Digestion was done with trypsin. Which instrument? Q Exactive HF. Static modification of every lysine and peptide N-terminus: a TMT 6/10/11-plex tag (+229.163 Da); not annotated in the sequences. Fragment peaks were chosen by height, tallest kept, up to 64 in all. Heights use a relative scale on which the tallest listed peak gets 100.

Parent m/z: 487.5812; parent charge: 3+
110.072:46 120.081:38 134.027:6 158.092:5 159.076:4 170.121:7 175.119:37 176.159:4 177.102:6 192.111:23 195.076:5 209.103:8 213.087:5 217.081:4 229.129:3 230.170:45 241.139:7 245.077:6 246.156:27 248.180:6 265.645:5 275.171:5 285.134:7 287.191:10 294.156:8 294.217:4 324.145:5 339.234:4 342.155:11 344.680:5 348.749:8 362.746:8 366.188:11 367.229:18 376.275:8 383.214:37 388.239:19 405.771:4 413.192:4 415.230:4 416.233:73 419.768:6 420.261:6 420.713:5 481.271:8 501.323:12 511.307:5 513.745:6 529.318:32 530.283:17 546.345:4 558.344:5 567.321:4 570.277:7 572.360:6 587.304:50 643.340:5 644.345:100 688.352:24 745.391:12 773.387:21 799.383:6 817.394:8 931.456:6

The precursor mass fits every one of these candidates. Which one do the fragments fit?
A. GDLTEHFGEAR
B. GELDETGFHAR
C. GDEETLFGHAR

Answer: B

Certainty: 0.99
Ion assignments: imm(H) 110.072 | imm(F) 120.081 | y1-NH3+ 158.092 | int. TG 159.076 | y1+ 175.119 | y3++ 192.111 | int. HA 209.103 | int. DE-CO 217.081 | y2-NH3+ 229.129 | whole tag 230.170 | int. DE 245.077 | y2+ 246.156 | y4++ 265.645 | int. FH 285.134 | b1+ 287.191 | y5++ 294.156 | int. GFH 342.155 | y6++ 344.680 | y3-NH3+ 366.188 | y3+ 383.214 | a2+ 388.239 | int. GFHA 413.192 | b2+ 416.233 | a3+ 501.323 | b3-H2O+ 511.307 | b3+ 529.318 | y4+ 530.283 | y5-NH3+ 570.277 | y5+ 587.304 | b4+ 644.345 | y6+ 688.352 | a5+ 745.391 | b5+ 773.387 | y7-H2O+ 799.383 | y7+ 817.394 | b7+ 931.456